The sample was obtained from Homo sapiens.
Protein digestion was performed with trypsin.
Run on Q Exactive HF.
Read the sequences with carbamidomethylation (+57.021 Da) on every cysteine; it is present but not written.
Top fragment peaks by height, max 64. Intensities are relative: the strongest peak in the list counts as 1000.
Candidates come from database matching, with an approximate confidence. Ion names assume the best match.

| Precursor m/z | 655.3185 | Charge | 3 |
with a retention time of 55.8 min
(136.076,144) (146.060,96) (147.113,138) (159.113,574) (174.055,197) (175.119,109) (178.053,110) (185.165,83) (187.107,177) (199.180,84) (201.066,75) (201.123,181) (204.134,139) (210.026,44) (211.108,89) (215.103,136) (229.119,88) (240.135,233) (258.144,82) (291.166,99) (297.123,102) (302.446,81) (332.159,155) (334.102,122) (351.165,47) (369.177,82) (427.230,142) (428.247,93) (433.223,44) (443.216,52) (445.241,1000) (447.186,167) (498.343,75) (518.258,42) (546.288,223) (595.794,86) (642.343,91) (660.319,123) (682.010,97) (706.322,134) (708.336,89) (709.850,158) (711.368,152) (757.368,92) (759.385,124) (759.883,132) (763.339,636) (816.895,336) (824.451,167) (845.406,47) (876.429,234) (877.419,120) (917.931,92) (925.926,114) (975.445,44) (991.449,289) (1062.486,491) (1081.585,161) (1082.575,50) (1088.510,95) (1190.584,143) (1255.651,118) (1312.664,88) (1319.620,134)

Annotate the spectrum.
- y_1 +K, 147.113
- y_2 +G, 204.134
- y_3 +S, 291.166
- y_5 +PG, 445.241
- y_6 +T, 546.288
- y_7 +C, 706.322
- y_8 +G, 763.339
- y_9 +I, 876.429
- y_10 +D, 991.449
- y_11 +A, 1062.486
- y_12 +K, 1190.584
- y_12++, 595.794
- y_13 +E, 1319.620
- y_13++, 660.319
- y_14++ +V, 709.850
- y_15++ +V, 759.385
- y_16++ +D, 816.895
- y_17++ +W[Dioxidation], 925.926
- b_2 +IW[Dioxidation], 332.159
- b_3 +D, 447.186
- y_2-NH3, 187.107
- y_5-H2O, 427.230
- b_7-NH3++, 443.216
- internal VE-CO, 201.123
- internal VE-H2O, 211.108
- internal DV, 215.103
- internal VE, 229.119
- internal EK-H2O, 240.135
- internal EK, 258.144
- internal W[Dioxidation]D, 334.102
- internal VEKA, 428.247
- y_15++ 13C, 759.883

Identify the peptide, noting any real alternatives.
IW[Dioxidation]DVVEKADIGCTPGSGK
Chance of being right: 90%

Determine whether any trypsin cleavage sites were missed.
No cut occurred after K7, so the count is 1.

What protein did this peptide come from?
Complement C3 (C3, P01024), residues 616 to 633.

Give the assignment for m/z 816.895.
The identity of the m/z 816.895 peak is y_16++: the last 16 residues (DVVEKADIGCTPGSGK), charge 2+.

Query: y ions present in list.
y1, y2, y3, y5, y6, y7, y8, y9, y10, y11, y12, y13, y14, y15, y16 and y17.